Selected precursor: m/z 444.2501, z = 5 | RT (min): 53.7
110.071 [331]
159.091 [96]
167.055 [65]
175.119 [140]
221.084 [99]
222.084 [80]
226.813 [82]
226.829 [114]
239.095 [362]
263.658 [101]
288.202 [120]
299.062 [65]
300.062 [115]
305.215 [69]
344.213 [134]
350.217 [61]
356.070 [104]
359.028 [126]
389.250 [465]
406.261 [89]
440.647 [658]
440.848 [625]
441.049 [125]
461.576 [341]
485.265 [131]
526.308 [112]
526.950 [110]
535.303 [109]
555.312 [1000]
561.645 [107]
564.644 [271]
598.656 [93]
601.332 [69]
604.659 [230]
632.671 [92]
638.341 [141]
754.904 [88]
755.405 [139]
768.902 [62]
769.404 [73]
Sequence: (tmtpro)-TEWYREGRVPLHTLR (99%)
Modifications: a TMTpro tag on the N-terminus; Elemental formula: C94[13C]7H158N28[15N]2O26; Theoretical neutral mass: 2216.2139 Da; Precursor mass error: +0.1 ppm; Bonds covered: 9 of 14; Precursor neutral mass: 2216.214 Da
Peak identities:
ion	m/z
y1	175.119
y2	288.202
y3	389.250
y4	526.308
y4(2+)	263.658
y9(3+)	350.217
y13(3+)	561.645
y14(3+)	604.659
b1	406.261
b2	535.303
b8(3+)	461.576
b10(3+)	526.950
b11(3+)	564.644
precursor-H2O(5+)	440.647
precursor-NH3(5+)	440.848
imm(H)	110.071
imm(W)	159.091
whole tag	305.215
precursor-NH3(5+) iso1	441.049

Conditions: Protease used: trypsin. Instrument | Orbitrap Fusion Lumos.